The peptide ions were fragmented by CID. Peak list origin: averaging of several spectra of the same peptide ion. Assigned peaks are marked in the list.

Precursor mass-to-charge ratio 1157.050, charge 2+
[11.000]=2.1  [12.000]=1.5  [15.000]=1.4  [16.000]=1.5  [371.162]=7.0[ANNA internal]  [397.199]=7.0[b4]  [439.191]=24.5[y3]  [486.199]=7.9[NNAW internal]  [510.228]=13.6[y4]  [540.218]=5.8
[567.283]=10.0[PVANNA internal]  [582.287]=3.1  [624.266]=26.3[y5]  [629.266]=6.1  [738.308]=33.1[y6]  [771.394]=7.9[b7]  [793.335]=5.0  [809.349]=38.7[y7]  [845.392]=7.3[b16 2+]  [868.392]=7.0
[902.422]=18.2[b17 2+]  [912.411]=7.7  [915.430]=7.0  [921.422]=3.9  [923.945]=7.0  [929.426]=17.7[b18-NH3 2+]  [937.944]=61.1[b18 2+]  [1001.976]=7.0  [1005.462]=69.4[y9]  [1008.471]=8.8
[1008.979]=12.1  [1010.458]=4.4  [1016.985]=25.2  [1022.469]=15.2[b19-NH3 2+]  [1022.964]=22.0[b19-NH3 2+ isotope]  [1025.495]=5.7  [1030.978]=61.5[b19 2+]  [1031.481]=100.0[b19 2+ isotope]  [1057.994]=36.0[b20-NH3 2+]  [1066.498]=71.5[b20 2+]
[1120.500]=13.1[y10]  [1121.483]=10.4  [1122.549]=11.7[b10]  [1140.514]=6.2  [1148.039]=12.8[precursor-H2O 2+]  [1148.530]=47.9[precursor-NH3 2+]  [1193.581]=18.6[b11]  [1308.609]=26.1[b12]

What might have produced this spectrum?
GPIENLFDHVADPVANNAWAY (0.99)

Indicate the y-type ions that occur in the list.
y3, y4, y5, y6, y7, y9 and y10.